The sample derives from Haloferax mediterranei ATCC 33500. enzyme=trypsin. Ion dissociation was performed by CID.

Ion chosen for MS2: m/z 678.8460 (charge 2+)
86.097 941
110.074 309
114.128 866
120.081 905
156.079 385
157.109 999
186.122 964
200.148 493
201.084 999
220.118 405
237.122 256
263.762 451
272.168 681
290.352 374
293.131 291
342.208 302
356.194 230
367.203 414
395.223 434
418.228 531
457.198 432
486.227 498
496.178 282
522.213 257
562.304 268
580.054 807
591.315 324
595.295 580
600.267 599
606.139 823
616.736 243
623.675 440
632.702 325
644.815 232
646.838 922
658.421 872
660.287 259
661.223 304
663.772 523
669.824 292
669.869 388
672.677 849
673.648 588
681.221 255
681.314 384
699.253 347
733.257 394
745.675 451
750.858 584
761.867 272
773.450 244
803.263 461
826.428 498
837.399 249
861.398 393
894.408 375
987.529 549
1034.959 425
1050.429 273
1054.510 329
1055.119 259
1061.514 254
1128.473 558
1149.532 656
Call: unassigned